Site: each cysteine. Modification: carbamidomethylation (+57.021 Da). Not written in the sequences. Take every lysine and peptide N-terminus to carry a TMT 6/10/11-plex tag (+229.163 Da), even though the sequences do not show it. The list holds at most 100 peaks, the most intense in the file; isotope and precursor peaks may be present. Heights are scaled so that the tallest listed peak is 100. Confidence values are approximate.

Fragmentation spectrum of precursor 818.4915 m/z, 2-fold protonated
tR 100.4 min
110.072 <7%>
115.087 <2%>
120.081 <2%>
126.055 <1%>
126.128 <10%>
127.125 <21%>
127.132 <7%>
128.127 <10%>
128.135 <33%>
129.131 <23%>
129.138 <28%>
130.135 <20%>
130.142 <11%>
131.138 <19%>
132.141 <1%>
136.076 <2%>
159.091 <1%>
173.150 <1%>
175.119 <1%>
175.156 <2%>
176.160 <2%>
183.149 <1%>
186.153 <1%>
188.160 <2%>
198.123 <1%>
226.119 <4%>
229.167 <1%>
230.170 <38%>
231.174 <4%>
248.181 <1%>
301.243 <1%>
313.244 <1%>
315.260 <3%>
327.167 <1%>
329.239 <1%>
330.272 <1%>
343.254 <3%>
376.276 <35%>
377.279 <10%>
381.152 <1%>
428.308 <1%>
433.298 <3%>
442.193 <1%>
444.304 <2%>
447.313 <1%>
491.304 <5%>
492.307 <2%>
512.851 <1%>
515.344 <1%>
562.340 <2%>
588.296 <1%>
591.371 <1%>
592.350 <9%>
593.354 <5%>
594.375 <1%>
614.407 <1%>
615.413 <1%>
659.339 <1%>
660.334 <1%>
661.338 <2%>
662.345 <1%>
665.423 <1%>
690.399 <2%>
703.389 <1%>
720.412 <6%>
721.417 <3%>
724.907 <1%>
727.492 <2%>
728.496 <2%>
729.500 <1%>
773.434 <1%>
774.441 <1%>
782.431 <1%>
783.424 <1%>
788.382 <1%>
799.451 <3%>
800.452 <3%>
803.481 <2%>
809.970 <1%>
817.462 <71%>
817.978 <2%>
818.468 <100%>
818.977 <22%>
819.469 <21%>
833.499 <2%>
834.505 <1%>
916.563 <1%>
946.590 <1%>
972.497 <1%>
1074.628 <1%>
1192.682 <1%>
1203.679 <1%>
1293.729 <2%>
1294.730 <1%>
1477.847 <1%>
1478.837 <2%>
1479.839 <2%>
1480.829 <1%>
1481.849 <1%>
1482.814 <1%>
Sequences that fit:
* ITFELLQEGK: 0.99
Theoretical neutral mass: 1634.9649 Da
Error: +2.2 ppm
Matched intensity: 49%
Cleavages seen: 9 of 9
From protein: Alpha-1-B glycoprotein (A1BG, A0A8I3MIF9)
Residues: 532-541
Neutral mass: 1634.968 Da
Peptide ends: one end was not made by the enzyme
Order taken from the database: none
Annotation: y1 376.28, y2 433.30, y3 562.34, y4 690.40, y5 803.48, y6 916.56, y8 1192.68, y9 1293.73, b1 343.25, b2 444.30, b3 591.37, b4 720.41, b5 833.50, b6 946.59, b7 1074.63, b8 1203.68, a1 315.26, precursor-17(2+) 809.97, immonium F 120.08, intact tag 230.17, reporter ion 126.13, reporter ion 127.13, reporter ion 127.13, reporter ion 128.13, reporter ion 128.14, reporter ion 129.13, reporter ion 129.14, reporter ion 130.14, reporter ion 130.14, reporter ion 131.14, reporter ion isotope 132.14, intact tag isotope 231.17, y1 isotope 377.28, b4 isotope 721.42, b5 isotope 834.51, y9 isotope 1294.73

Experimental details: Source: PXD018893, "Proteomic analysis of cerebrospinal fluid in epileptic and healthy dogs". Sample: Canis lupus familiaris. For digestion, trypsin was used. The peptides were measured on Q Exactive Plus.